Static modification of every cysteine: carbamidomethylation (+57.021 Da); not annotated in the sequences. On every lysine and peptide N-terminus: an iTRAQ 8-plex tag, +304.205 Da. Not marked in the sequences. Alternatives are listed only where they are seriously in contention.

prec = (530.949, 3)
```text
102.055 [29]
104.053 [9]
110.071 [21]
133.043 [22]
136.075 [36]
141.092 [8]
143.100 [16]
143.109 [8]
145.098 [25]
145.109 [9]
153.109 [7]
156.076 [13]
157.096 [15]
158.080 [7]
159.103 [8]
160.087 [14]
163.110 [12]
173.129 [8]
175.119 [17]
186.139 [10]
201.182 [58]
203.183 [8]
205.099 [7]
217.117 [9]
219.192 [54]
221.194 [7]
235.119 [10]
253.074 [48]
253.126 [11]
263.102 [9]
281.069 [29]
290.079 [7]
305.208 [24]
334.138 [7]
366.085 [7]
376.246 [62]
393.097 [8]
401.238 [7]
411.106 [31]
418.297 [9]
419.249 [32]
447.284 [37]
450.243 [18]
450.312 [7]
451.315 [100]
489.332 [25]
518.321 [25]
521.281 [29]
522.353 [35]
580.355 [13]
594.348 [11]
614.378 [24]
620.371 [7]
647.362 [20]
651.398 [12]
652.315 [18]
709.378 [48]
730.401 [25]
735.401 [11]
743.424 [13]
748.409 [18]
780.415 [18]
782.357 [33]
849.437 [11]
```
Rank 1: AAFDACEAK
Confidence: 0.99
Formula: C55[13C]14H111N17[15N]2O21S
Share of listed intensity explained: 31%
Bond coverage: 8 of 8
Protein match: 2,4-dienoyl-CoA reductase, mitochondrial (C7M84_014003, A0A423SUJ8)
Position in protein: 132-140
Protein's organism: Penaeus vannamei
Observed mass: 1589.825 Da
Fragment annotation: 102.055 immonium E | 133.043 immonium C(cam) | 305.208 cleaved tag | 334.138 int(AFD) | 376.246 b1 | 447.284 b2 | 451.315 y1 | 522.353 y2 | 594.348 b3 | 651.398 y3 | 709.378 b4 | 780.415 b5

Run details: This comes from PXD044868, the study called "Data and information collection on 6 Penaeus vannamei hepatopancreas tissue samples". The sample was obtained from Penaeus vannamei. Sample details: material: hepatopancreas; treatment: white spot syndrome virus infection; time: 12 h post infection. The proteins were cleaved with trypsin. Instrument = Q Exactive HF.